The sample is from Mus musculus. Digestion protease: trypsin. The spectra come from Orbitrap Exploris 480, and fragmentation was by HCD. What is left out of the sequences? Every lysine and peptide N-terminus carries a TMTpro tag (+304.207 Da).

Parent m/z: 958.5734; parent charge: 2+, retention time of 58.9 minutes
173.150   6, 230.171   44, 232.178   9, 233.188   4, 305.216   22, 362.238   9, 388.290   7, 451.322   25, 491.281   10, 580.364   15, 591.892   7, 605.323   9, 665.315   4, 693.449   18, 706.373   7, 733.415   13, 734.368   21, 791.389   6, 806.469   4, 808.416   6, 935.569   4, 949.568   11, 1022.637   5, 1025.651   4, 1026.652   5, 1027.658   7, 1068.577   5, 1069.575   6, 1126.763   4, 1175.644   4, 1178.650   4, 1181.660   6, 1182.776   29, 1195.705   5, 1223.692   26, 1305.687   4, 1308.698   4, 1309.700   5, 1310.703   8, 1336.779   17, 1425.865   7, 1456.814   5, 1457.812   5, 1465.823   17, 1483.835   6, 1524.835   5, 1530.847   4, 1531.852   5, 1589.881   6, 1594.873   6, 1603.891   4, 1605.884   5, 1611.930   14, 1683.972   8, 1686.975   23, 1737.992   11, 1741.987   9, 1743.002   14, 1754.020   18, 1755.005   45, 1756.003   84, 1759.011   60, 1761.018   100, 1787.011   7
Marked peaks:
451.322 → y1
580.364 → y2
693.449 → y3
1182.776 → y5
591.892 → y5^2
1425.865 → y7
362.238 → b1
491.281 → b2
605.323 → b3
734.368 → b4
791.389 → b5
1223.692 → b6
1336.779 → b7
1465.823 → b8
733.415 → b8^2
706.373 → a4
1195.705 → a6
949.568 → precursor-18^2
305.216 → cleaved tag
Likeliest peptide: GENEGKLEK - firm, 99%
Modified residues: only the fixed ones
Precursor error: +6.6 ppm
Intensity explained: 31%
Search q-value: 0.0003
Measured neutral mass: 1915.132 Da
Stretches of unproven order: none